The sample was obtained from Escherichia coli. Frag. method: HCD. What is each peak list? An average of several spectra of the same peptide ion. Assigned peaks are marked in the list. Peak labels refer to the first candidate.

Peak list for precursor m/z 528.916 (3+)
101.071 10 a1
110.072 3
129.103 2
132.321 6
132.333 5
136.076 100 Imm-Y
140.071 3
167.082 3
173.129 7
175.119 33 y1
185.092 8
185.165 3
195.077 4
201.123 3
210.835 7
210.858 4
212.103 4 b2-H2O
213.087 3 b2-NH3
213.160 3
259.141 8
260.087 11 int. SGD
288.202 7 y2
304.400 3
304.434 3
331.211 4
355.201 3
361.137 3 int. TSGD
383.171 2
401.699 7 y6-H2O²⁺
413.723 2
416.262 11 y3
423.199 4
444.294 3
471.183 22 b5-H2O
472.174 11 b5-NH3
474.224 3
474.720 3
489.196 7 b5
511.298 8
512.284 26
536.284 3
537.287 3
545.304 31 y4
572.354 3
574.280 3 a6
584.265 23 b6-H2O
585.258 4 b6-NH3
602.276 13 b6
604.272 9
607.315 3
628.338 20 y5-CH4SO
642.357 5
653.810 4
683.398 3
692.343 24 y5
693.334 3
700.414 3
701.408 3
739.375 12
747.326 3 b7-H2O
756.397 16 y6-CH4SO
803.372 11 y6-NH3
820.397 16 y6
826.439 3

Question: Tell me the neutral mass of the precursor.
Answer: 1583.726 Da. Working: subtract the proton mass 1.00728 from the m/z, then multiply by 3.

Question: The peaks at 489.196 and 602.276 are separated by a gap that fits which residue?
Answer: gap=113.080; residue=leucine or isoleucine (L/I); residue mass=113.084

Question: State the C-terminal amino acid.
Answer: Arginine, written R.

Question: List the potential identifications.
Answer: QTSGDLYQM(+15.99)EQIR, 0.99

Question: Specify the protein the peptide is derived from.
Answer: N-acetylneuraminate lyase (nanA, P0A6L4), residues 166 to 178.